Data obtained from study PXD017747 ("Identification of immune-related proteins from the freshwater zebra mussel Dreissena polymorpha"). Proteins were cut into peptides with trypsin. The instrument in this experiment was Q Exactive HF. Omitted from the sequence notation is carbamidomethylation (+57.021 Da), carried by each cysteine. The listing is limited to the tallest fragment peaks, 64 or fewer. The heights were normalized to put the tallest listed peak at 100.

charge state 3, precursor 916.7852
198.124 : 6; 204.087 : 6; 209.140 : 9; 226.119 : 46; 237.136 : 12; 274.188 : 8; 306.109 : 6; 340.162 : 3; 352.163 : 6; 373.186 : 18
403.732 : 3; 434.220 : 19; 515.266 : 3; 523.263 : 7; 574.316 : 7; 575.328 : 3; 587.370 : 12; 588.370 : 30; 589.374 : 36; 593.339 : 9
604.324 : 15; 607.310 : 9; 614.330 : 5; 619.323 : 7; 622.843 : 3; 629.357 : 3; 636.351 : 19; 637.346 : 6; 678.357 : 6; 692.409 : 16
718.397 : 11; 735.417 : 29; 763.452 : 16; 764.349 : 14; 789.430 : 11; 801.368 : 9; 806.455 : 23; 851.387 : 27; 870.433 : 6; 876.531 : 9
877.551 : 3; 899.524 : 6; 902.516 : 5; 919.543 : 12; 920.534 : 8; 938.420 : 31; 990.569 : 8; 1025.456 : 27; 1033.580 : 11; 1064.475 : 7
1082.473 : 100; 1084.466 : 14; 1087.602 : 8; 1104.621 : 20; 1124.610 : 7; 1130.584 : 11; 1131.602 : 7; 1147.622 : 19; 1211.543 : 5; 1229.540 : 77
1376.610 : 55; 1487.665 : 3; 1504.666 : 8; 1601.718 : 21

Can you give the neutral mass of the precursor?
The expression (m/z − 1.00728) × 3 evaluates to 2747.334 Da.

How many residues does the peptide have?
Peptide length = 24 residues.

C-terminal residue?
R, arginine.

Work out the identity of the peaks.
274.188: y2
434.220: y3
604.324: y5
764.349: y6
851.387: y7
938.420: y8
1025.456: y9
1082.473: y10
1229.540: y11
1376.610: y12
1504.666: y13
1601.718: y14
801.368: y14²⁺
237.136: b2
352.163: b3
523.263: b4
636.351: b5
735.417: b6
806.455: b7
403.732: b7²⁺
919.543: b8
1033.580: b9
1147.622: b10
574.316: b10²⁺
622.843: b11²⁺
1064.475: y10-H2O
1211.543: y11-H2O
619.323: b5-NH3
718.397: b6-NH3
789.430: b7-NH3
902.516: b8-NH3
614.330: b11-NH3²⁺
678.357: b12-NH3²⁺
209.140: a2
198.124: internal PQ-CO
226.119: internal PQ
340.162: internal NPQ
373.186: internal PQF

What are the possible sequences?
{"HVDK(+43.01)LVALNNPQFFGSSSCGLCVR": "high"}

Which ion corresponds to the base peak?
Identity of m/z 1082.473: y10 - the last 10 residues (GSSSCGLCVR), charge 1+.

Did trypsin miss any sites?
None.

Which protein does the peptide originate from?
Uncharacterized protein (DPMN_131114, A0A9D4H414), residues 61 to 84.

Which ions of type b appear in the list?
b2, b3, b4, b5, b6, b7, b8, b9, b10 and b11.